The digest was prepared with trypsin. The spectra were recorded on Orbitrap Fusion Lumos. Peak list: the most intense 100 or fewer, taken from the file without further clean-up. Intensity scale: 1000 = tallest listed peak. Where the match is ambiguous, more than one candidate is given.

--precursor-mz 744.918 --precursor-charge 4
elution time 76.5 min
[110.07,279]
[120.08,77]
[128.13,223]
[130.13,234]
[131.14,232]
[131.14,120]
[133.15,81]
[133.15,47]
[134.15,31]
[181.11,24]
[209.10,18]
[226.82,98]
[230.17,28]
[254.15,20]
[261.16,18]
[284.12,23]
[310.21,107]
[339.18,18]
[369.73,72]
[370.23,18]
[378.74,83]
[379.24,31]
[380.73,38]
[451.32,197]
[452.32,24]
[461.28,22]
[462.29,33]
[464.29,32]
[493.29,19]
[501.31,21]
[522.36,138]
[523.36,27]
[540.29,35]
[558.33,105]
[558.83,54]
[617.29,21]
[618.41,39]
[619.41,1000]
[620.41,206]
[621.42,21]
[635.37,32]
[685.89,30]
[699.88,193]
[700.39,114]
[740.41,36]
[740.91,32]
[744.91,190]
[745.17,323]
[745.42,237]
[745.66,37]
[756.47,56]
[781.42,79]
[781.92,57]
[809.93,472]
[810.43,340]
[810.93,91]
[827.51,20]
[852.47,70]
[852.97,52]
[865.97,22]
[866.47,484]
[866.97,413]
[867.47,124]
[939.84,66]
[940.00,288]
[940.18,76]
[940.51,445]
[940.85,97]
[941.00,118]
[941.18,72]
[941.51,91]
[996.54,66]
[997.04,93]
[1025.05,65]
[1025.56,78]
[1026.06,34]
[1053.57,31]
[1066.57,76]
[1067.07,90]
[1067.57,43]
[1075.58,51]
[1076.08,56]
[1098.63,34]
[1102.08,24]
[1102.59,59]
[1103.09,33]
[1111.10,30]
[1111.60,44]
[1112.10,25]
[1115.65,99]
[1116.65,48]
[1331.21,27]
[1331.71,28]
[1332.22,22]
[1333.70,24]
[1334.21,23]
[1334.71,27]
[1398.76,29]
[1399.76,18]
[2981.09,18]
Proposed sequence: [TMTpro]-ALRDQLNPGEYGLFLGTAHPAK[TMTpro]
Match confidence: very high, 99%
Could also be: none
PTMs: a TMTpro tag on the N-terminus and a TMTpro tag on K22
Molecular formula: C123[13C]14H216N32[15N]4O37
Theoretical neutral mass: 2975.6478 Da
Share of listed intensity explained: 88%
Bond coverage: 16 of 21
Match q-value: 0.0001
Observed mass: 2975.643 Da
Ion assignments: imm(H) (110.07), imm(F) (120.08), reporter (128.13), reporter (130.13), reporter (131.14), reporter (131.14), reporter (133.15), reporter (133.15), reporter (134.15), internal AH-CO (181.11), internal AH (209.10), internal LF (261.16), internal PGE (284.12), y3++ (310.21), y4++ (378.74), y4++ iso1 (379.24), b4++ (380.73), y1 (451.32), y1 iso1 (452.32), y7++ (493.29), b6++ (501.31), y2 (522.36), y2 iso1 (523.36), b7++ (558.33), b7++ iso1 (558.83), internal PGEYGL (617.29), y3 (619.41), y3 iso1 (620.41), y3 iso2 (621.42), b9++ (635.37), b10++ (699.88), b10++ iso1 (700.39), prec-H2O++++ (740.41), prec++++ (744.91), prec++++ iso1 (745.17), prec++++ iso2 (745.42), prec++++ iso3 (745.66), y4 (756.47), b11++ (781.42), b11++ iso1 (781.92), b12++ (809.93), b12++ iso1 (810.43), b12++ iso2 (810.93), b13++ (866.47), b13++ iso1 (866.97), b13++ iso2 (867.47), b14++ (940.00), b14++ iso1 (940.51), b14++ iso2 (941.00), b14++ iso3 (941.51), b15++ (996.54), b15++ iso1 (997.04), b16++ (1025.05), b16++ iso1 (1025.56), b16++ iso2 (1026.06), b17-H2O++ (1066.57), b17-H2O++ iso1 (1067.07), b17-H2O++ iso2 (1067.57), b17++ (1075.58), b17++ iso1 (1076.08), b7-NH3 (1098.63), b18-H2O++ (1102.08), b18-NH3++ (1102.59), b18-NH3++ iso1 (1103.09), b18++ (1111.10), b18++ iso1 (1111.60), b18++ iso2 (1112.10), b7 (1115.65), b7 iso1 (1116.65), b10 (1398.76), b10 iso1 (1399.76)